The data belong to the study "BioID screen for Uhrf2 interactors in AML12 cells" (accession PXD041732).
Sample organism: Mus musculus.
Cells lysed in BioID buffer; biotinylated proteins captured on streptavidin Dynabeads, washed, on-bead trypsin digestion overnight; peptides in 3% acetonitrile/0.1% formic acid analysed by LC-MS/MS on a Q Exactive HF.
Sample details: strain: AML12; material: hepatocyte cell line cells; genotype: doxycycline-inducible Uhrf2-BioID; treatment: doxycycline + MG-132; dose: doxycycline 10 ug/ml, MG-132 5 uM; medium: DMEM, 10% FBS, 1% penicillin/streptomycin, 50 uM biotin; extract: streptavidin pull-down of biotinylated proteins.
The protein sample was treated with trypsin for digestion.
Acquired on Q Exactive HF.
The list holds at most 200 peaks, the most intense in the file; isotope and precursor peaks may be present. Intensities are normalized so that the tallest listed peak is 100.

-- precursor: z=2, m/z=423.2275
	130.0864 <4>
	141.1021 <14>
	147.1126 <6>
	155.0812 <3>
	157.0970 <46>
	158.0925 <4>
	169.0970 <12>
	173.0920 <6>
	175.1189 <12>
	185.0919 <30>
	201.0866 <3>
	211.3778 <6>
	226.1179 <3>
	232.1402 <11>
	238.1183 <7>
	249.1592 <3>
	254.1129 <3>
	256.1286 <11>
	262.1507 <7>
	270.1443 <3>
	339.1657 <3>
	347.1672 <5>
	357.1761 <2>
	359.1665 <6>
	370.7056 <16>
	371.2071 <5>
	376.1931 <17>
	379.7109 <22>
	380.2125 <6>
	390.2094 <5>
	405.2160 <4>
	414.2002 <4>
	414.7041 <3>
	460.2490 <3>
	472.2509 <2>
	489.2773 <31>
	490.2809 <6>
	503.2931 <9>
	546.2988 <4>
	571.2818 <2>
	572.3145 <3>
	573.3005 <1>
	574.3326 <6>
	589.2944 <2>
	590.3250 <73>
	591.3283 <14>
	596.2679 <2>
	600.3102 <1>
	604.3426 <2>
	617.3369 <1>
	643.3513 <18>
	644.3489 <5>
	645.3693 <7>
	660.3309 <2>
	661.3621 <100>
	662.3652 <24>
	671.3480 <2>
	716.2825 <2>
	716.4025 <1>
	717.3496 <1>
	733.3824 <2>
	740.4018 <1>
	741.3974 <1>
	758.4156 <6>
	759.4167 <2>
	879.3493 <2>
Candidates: {"EAAALQSR": "good"}
Formula: C34H60N12O13 | Calculated mass: 844.4403 Da | Error: +0.2 ppm | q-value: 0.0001 | Protein's organism: Mus musculus | Residues the ladder does not order: none
Annotated peaks: 175.1189 = y1 | 262.1507 = y2 | 390.2094 = y3 | 503.2931 = y4 | 574.3326 = y5 | 645.3693 = y6 | 716.4025 = y7 | 201.0866 = b2 | 158.0925 = y1-17 | 254.1129 = b3-18 | 173.0920 = a2
Likely also present: QGAEIDGR (2+), giving 232.1402 = y2 | 347.1672 = y3 | 460.2490 = y4 | 589.2944 = y5 | 660.3309 = y6 | 717.3496 = y7